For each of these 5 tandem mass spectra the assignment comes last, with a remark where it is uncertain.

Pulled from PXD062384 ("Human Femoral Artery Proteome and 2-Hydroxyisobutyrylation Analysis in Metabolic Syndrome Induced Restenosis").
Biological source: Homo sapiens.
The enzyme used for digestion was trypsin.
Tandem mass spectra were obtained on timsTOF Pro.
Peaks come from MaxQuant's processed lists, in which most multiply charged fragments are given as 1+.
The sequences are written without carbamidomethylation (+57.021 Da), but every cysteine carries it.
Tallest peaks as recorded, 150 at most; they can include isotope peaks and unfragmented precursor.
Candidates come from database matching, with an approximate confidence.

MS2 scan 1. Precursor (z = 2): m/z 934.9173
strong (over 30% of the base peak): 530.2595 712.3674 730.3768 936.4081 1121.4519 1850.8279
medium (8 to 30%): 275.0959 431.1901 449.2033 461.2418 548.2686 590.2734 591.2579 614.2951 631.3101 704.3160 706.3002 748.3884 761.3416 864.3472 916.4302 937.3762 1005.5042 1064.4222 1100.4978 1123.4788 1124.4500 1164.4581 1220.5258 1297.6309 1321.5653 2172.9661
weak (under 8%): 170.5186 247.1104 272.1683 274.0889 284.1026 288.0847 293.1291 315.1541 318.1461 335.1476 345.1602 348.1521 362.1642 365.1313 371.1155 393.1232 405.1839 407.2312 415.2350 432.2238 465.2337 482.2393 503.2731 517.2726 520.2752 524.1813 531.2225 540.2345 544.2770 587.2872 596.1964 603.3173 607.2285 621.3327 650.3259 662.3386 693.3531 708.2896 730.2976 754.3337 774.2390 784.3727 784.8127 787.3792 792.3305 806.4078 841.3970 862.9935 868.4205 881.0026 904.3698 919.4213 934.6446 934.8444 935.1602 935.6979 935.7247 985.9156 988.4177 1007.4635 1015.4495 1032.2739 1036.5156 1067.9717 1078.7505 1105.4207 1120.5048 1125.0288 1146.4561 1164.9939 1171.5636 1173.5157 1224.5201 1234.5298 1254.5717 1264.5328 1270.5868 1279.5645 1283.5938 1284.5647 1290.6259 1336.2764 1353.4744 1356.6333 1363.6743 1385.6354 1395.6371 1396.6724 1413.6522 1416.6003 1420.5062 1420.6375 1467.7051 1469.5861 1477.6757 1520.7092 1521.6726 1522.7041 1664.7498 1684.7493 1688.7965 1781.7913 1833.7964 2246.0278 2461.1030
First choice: SPYTVTVGQ(deam)ACNPSACR (98%)
Share of listed intensity explained: 45%; Source protein: Filamin-A (FLNA, P21333); Residues: 468-484; Organism: Homo sapiens; Neutral mass: 1867.820 Da
Ion assignments: 335.15 is y2, 348.15 is b3, 431.19 is b4-H2O, 449.20 is b4, 461.24 is int(PYTV), 465.23 is int(YTVT), 520.28 is a5, 530.26 is b5-H2O, 548.27 is b5, 590.27 is y5, 631.31 is b6-H2O, 704.32 is y6, 730.38 is b7-H2O, 748.39 is b7, 761.34 is y14++, 864.35 is y7, 916.43 is b9-H2O, 1005.50 is b10, 1064.42 is y9, 1121.45 is y10, 1220.53 is y11, 1279.56 is b12, 1321.57 is y12, 1420.64 is y13, 1521.67 is y14, 1684.75 is y15, 1781.79 is y16

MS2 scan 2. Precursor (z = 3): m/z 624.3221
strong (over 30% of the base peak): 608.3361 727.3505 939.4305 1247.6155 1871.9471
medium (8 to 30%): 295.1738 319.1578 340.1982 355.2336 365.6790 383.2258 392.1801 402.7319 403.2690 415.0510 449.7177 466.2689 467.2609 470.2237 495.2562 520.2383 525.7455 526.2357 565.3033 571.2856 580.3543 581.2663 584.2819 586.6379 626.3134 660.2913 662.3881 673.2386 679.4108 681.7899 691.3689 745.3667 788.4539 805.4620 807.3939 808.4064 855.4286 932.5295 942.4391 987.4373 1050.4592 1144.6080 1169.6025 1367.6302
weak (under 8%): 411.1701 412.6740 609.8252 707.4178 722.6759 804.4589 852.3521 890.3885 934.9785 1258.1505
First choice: (+26)-DKLPQPVQPDPVSHCK (30%); or anything else (70%)
Neutral mass: 1869.944 Da
Ion assignments: 355.23 is a3, 383.23 is b3, 402.73 is b7++, 470.22 is y8++, 608.34 is b5, 727.35 is y6, 804.46 is b7, 939.43 is y8, 1050.46 is y9-NH3, 1144.61 is b10

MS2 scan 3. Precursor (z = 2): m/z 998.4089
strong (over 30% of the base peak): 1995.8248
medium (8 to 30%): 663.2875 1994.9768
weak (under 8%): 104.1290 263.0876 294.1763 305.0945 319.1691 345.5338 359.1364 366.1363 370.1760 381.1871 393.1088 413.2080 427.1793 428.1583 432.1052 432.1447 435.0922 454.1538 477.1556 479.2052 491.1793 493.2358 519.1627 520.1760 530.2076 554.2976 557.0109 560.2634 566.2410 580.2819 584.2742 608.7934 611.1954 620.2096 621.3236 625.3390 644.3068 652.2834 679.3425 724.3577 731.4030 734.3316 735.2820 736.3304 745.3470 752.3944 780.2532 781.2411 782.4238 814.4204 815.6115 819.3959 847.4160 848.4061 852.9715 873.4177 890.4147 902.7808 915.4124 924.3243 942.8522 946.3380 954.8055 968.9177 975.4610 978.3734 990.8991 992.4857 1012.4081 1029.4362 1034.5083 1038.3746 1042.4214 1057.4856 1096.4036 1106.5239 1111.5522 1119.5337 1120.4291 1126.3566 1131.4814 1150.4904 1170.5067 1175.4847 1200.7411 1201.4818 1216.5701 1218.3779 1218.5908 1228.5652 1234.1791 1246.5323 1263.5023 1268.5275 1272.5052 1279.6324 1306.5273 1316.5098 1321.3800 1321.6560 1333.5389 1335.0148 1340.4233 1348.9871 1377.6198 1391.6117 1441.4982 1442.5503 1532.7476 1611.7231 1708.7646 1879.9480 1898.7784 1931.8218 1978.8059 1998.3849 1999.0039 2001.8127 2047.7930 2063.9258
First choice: PNM(ox)CTCPSGQIAPSCGSR (80%); or P(ox)NMCTCPSGQIAPSCGSR (10%)
Source protein: Fibrillin-1 (FBN1, P35555); Residues: 97-114; Organism: Homo sapiens; Neutral mass: 1994.803 Da
Ion assignments, assuming the first: 319.17 is y3, 359.14 is b3, 479.21 is y4, 491.18 is a4, 519.16 is b4, 560.26 is y11++, 566.24 is y5, 608.79 is y12++, 620.21 is b5, 663.29 is y6, 734.33 is y7, 780.25 is b6, 847.42 is y8, 946.34 is b8-H2O, 975.46 is y9, 1119.53 is y11, 1216.57 is y12, 1316.51 is b12-NH3, 1333.54 is b12, 1898.78 is y17, 1995.82 is precursor

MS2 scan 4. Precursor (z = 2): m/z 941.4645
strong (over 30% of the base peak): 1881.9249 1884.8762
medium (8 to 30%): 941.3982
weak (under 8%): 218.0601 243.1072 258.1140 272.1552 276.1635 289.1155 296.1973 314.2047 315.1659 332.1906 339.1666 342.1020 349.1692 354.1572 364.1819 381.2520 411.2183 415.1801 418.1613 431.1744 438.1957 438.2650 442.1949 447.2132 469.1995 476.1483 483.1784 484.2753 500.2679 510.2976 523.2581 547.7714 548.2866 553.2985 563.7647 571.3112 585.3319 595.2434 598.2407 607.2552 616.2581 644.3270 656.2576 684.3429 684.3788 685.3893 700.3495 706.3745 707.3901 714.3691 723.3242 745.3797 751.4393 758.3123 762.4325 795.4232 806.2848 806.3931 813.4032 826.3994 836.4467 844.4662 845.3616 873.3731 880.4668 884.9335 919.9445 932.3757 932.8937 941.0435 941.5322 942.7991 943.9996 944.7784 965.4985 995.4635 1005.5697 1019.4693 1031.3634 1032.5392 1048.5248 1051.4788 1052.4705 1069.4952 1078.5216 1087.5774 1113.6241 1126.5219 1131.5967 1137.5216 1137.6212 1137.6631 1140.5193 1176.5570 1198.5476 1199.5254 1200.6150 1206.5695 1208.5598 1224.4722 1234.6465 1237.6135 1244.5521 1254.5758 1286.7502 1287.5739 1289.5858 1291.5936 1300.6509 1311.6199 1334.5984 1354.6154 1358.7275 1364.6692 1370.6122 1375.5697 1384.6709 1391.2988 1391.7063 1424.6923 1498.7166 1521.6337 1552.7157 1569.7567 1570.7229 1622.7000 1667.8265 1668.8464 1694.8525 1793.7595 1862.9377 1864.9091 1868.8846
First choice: LTVADALEPVQFEDGQK + a sodium ion in place of a proton (+21.982 Da) (site open) (40%); or anything else (60%)
Neutral mass: 1880.914 Da
Ion assignments: 296.20 is b3-H2O, 314.20 is b3, 315.17 is y3-NH3, 332.19 is y3, 447.21 is y4, 500.27 is b5, 553.30 is b6-H2O, 571.31 is b6, 598.24 is y5, 684.38 is b7, 795.42 is b8-H2O, 873.37 is y7, 884.93 is y16++, 1051.48 is y9-H2O, 1052.47 is y9-NH3, 1069.50 is y9, 1137.62 is b11, 1198.55 is y10, 1311.62 is y11, 1364.67 is y12-H2O, 1881.92 is precursor

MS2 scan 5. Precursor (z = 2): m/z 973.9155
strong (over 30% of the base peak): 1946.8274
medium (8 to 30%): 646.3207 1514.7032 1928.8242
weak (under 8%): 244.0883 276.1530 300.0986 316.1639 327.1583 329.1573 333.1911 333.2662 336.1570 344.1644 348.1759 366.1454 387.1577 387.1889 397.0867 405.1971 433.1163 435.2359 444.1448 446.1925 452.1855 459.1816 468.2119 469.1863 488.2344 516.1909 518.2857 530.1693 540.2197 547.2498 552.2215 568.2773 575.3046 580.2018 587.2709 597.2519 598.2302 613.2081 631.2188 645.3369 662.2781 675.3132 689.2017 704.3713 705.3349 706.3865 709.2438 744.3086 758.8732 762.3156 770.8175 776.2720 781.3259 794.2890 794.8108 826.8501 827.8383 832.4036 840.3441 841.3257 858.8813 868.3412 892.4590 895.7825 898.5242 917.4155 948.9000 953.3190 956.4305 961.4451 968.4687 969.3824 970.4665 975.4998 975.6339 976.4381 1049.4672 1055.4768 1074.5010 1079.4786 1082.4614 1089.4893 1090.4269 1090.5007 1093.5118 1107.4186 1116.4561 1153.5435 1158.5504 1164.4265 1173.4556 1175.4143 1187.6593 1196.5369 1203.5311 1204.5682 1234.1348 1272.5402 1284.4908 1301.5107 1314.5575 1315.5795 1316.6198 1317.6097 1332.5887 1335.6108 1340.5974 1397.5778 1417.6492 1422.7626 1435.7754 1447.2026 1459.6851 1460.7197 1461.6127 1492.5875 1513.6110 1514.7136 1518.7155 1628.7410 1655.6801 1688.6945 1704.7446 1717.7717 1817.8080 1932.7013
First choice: N(deam)DSDPTYGQQGHPN(deam)TWK (70%); or anything else (30%)
Neutral mass: 1945.816 Da
Ion assignments: 316.16 is y2-NH3, 333.19 is y2, 433.12 is b4, 530.17 is b5, 568.28 is y10-H2O++, 613.21 is b6-H2O, 631.22 is b6, 646.32 is y5, 776.27 is b7-H2O, 794.29 is b7, 858.88 is y15++, 968.47 is y8, 1079.48 is y9-NH3, 1107.42 is b10, 1153.54 is y10, 1284.49 is b12-NH3, 1301.51 is b12, 1316.62 is y11, 1417.65 is y12, 1513.61 is b14, 1514.70 is y13, 1946.83 is precursor